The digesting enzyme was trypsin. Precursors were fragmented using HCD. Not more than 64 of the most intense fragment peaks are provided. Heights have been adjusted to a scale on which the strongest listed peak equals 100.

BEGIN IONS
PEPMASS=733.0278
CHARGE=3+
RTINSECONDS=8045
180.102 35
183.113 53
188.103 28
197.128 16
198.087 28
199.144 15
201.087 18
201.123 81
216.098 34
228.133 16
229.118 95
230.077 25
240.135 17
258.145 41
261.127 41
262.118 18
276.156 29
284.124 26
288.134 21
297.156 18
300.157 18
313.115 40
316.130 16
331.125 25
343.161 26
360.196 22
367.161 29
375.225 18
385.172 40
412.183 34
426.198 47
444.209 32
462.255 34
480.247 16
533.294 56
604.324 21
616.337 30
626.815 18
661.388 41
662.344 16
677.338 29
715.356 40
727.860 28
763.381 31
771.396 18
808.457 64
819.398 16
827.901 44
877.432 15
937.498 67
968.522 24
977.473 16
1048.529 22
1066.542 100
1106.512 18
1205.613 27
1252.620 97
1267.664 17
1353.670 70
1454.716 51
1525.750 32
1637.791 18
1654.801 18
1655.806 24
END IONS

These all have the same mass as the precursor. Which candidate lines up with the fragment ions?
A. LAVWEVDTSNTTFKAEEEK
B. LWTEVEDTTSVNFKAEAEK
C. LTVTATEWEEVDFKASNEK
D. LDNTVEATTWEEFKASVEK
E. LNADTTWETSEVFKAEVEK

The answer is LDNTVEATTWEEFKASVEK, option D. A count of matched b and y ions gives 1 for A, 1 for B, 1 for C, 22 for D and 3 for E.

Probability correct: 99%
Ion assignments: 276.156 y2+, 375.225 y3+, 462.255 y4+, 533.294 y5+, 661.388 y6+, 808.457 y7+, 937.498 y8+, 1066.542 y9+, 1252.620 y10+, 626.815 y10++, 1353.670 y11+, 677.338 y11++, 1454.716 y12+, 727.860 y12++, 1525.750 y13+, 763.381 y13++, 1654.801 y14+, 827.901 y14++, 877.432 y15++, 229.118 b2+, 343.161 b3+, 444.209 b4+, 258.145 y2-H2O+, 1048.529 y9-H2O+, 426.198 b4-H2O+, 201.123 a2+, 188.103 int(NT-CO), 198.087 int(NT-H2O), 201.087 int(EA), 216.098 int(NT), 230.077 int(DN), 288.134 int(TW), 300.157 int(VEA), 313.115 int(DNT-H2O), 316.130 int(WE), 331.125 int(DNT), 1655.806 y14+ iso1